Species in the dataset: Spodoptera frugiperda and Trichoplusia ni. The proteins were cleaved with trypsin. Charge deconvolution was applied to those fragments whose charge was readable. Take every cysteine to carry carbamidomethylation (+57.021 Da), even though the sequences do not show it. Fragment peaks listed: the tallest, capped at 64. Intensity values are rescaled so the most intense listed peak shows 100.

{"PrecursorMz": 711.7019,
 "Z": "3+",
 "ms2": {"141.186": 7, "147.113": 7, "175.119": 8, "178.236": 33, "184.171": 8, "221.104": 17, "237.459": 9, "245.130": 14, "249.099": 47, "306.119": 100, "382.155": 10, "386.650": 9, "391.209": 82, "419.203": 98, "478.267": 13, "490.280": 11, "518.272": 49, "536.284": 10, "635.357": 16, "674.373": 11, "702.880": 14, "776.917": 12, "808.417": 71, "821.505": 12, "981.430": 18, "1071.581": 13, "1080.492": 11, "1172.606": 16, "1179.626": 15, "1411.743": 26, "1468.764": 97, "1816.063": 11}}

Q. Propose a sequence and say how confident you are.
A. (pyro)-QHGLVFGPAATADHLVTM(ox)LR (confident, 99%)

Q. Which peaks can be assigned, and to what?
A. y1 (175.119), y4 (536.284), y5 (635.357), y10 (1172.606), y13 (1411.743), y14 (1468.764), y15++ (808.417), b2 (249.099), b3 (306.119), b4 (419.203), b5 (518.272), y7-CH4SO (821.505), a2 (221.104), a4 (391.209), a5 (490.280)

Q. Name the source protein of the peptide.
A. Myosin-I heavy chain isoform X1 (LOC118275869, A0A9R0EQR9, Spodoptera frugiperda), residues 1973 to 1992 (not unique: other genes encoding it, 1).

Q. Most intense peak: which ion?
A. m/z 306.119 is identified as b3, representing the first 3 residues (QHG), charge 1+.